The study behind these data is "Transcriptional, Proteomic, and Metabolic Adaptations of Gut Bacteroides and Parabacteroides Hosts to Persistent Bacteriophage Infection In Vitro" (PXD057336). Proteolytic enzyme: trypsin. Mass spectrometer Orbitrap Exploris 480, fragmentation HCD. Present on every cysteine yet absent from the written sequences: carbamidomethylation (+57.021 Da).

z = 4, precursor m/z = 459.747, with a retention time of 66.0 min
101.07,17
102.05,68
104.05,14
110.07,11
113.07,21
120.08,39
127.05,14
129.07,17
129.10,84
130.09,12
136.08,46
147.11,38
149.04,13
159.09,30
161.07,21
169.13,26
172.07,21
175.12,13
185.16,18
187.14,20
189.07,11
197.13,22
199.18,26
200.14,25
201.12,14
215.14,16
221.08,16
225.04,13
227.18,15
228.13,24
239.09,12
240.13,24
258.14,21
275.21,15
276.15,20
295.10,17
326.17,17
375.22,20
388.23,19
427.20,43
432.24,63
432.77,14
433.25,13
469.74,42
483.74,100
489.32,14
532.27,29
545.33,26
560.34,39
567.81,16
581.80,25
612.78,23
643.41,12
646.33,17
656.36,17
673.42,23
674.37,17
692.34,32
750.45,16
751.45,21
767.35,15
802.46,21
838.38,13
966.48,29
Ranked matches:
- KAGWDTHGLPVELGVEK | 99%
Elemental formula: C83H130N22O25; Calculated monoisotopic mass: 1834.9577 Da; Cleavages seen: 10 of 16; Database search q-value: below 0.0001; Residues whose order the peaks leave open: K1-A2, G3-G8
Peak identities: {"imm. E": 102.05, "imm. H": 110.07, "b(3)-H2O++": 120.08, "y(1)-H2O": 129.10, "y(1)-NH3": 130.09, "y(1)": 147.11, "imm. W": 159.09, "b(2)": 200.14, "b(3)-NH3": 240.13, "y(2)-H2O": 258.14, "y(2)": 276.15, "int PVE": 326.17, "y(3)": 375.22, "b(8)++": 427.20, "y(4)": 432.24, "b(9)++": 483.74, "b(10)++": 532.27, "y(5)": 545.33, "b(11)++": 581.80, "b(12)++": 646.33, "y(6)-H2O": 656.36, "y(6)": 674.37, "b(9)": 966.48}